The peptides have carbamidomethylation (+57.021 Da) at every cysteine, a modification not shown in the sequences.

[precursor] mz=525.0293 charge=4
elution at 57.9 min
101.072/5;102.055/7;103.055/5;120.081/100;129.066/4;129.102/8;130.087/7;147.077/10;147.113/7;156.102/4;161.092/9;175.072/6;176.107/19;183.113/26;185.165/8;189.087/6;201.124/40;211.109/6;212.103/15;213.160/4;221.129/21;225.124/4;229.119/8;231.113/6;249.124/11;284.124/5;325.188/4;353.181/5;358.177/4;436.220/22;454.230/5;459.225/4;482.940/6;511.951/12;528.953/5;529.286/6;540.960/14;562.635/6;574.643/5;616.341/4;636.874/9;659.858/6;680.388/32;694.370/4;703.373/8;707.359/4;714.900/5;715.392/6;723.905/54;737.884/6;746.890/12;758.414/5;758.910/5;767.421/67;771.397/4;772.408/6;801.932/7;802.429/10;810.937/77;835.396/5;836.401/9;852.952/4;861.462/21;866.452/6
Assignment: EVFTSSSSSSSRQTRPILK - 90%
Precursor mass error: +0.9 ppm | Backbone bonds with an ion: 8 of 18 | Protein match: Keratin, type I cytoskeletal 16 (KRT16, P08779) | Protein positions: 442-460 | Precursor neutral mass: 2096.088 Da | Order taken from the database: E1-V2, S9-L18
Labelled peaks: 147.113 (y1) | 636.874 (y11^2) | 680.388 (y12^2) | 723.905 (y13^2) | 482.940 (y13^3) | 767.421 (y14^2) | 511.951 (y14^3) | 810.937 (y15^2) | 540.960 (y15^3) | 861.462 (y16^2) | 574.643 (y16^3) | 229.119 (b2) | 129.102 (y1-H2O) | 130.087 (y1-NH3) | 714.900 (y13-H2O^2) | 715.392 (y13-NH3^2) | 758.414 (y14-H2O^2) | 758.910 (y14-NH3^2) | 801.932 (y15-H2O^2) | 802.429 (y15-NH3^2) | 852.952 (y16-NH3^2) | 211.109 (b2-H2O) | 358.177 (b3-H2O) | 459.225 (b4-H2O) | 102.055 (a1) | 201.124 (a2) | 147.077 (int SS-CO) | 161.092 (int TS-CO) | 175.072 (int SS) | 189.087 (int TS) | 221.129 (int FT-CO) | 231.113 (int FT-H2O) | 249.124 (int FT) | 101.072 (imm Q) | 120.081 (imm F)

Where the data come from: The sample originates from Homo sapiens. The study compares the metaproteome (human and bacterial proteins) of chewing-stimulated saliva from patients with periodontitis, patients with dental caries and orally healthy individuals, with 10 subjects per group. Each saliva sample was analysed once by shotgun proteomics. The sample: material: stimulated saliva; extract: LysC and trypsin digest; method: nano-LC C18 reversed phase, Q Exactive HF, top12 DDA HCD. The peptides come from proteins digested with trypsin. Dissociation method: HCD.